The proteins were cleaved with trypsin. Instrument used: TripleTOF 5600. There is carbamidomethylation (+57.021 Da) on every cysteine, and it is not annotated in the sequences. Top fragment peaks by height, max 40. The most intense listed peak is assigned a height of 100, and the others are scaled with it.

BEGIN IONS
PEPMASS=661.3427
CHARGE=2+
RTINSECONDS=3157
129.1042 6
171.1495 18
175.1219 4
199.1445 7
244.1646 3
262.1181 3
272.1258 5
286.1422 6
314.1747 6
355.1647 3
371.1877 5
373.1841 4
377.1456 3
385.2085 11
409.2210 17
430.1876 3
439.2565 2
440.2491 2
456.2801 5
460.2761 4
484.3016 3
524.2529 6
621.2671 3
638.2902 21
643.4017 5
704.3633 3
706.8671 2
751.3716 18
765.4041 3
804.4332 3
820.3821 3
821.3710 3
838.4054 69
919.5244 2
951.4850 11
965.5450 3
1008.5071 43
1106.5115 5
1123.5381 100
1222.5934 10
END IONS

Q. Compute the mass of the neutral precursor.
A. That works out to 1320.671 Da: (m/z − 1.00728) × 2.

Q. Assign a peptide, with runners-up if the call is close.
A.
  VVDGLSINDFSR, very high, 99%

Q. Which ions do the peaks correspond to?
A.
1123.5381  y10
838.4054  y7
1008.5071  y9
638.2902  y5
171.1495  a2
751.3716  y6
409.2210  y3
951.4850  y8
385.2085  int. VDGL
1222.5934  y11
199.1445  b2
286.1422  int. DGL
524.2529  y4
314.1747  b3
272.1258  int. VDG
371.1877  b4
1106.5115  y10-NH3
175.1219  y1
621.2671  y5-NH3
821.3710  y7-NH3
820.3821  y7-H2O
377.1456  int. NDF

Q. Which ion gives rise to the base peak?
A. At m/z 1123.5381 the ion is y10, which denotes the last 10 residues (DGLSINDFSR), charge 1+.

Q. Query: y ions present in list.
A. y1, y3, y4, y5, y6, y7, y8, y9, y10 and y11.

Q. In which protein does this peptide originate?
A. Malate dehydrogenase (A0A8C2DQX8), residues 316 to 327; the same sequence is also encoded elsewhere (other genes: 11).

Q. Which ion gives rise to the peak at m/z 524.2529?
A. m/z 524.2529 is y4: the last 4 residues (DFSR), charge 1+.